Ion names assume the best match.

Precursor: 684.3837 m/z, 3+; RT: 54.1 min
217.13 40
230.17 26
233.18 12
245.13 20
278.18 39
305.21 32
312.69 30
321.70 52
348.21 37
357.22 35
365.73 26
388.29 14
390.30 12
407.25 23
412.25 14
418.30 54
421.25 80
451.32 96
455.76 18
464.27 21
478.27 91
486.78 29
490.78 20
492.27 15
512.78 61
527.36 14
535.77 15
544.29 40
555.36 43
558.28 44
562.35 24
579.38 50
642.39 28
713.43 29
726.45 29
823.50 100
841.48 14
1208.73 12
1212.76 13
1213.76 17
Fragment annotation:
217.13: int PF-CO
245.13: int PF
278.18: b2 2+
305.21: tag ion
312.69: b3-H2O 2+
321.70: b3 2+
348.21: b4-H2O 2+
357.22: b4 2+
390.30: a1
412.25: y4 2+
418.30: b1
421.25: b5 2+
451.32: y1
478.27: b6 2+
527.36: a2
555.36: b2
558.28: b7 2+
562.35: y2-NH3
579.38: y2
642.39: b3
713.43: b4
726.45: y3
823.50: y4
841.48: b5
Match: [TMTpro]-LHSAQNC[Carbamidomethyl]LPFQK[TMTpro] (0.99)
Molecular formula: C79[13C]14H149N21[15N]4O24S | Calculated monoisotopic mass: 2050.1279 Da | Precursor error: +0.7 ppm | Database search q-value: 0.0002 | Protein match: Phosphoinositide 3-kinase regulatory subunit 4 (Pik3r4, P0C0R5) | Species: Rattus norvegicus | Observed mass: 2050.129 Da

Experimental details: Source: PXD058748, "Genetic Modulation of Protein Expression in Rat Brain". The sample was sourced from Rattus norvegicus. Sample conditions: material: whole brain. The proteins underwent trypsin digestion. MS2 spectra: HCD, acquired on Orbitrap Fusion.